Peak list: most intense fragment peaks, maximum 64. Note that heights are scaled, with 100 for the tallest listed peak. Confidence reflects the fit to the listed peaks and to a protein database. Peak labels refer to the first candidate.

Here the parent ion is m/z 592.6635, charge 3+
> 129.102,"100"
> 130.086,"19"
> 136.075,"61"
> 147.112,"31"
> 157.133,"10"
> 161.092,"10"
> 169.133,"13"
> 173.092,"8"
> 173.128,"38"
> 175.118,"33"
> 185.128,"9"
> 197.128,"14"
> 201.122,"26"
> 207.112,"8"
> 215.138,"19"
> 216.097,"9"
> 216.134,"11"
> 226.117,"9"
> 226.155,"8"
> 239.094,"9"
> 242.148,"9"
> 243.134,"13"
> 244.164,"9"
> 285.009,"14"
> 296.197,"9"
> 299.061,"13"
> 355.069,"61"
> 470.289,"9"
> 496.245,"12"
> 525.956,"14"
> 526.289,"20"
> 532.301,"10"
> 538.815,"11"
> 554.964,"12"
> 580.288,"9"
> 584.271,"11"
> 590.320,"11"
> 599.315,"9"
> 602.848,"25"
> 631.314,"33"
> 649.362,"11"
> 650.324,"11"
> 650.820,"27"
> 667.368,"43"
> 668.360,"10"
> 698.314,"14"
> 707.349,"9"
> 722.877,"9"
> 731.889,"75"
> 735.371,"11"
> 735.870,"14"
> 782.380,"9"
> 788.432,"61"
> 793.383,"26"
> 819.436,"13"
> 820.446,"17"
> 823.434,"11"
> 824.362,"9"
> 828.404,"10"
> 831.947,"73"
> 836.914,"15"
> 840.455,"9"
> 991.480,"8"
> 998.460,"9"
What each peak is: y1 175.118 | y8^2 470.289 | y9^2 538.815 | y10^2 602.848 | y11^2 667.368 | y12^2 731.889 | y13^2 788.432 | y13^3 525.956 | y14^2 831.947 | y14^3 554.964 | b2 201.122 | y12-H2O^2 722.877 | y14-NH3^2 823.434 | b3-H2O 296.197 | a2 173.128 | y13^3 isotope 526.289
ID: LSLEEQHTVRPPLTR, probability 0.99
Modified residues: none | Elemental formula: C77H130N24O24 | Calculated monoisotopic mass: 1774.9690 Da | Precursor error: -0.2 ppm | Cleavages seen: 8 of 14 | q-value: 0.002 | From protein: Uncharacterized protein (A0A7M7G6K7) | Position in protein: 224-238 | Organism: Nasonia vitripennis | Precursor neutral mass: 1774.969 Da | Stretches of unproven order: T8-T14

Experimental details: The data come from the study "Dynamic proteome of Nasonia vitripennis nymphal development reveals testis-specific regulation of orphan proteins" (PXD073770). The sample originates from Nasonia vitripennis. The protease here was trypsin. Spectra from Q Exactive HF.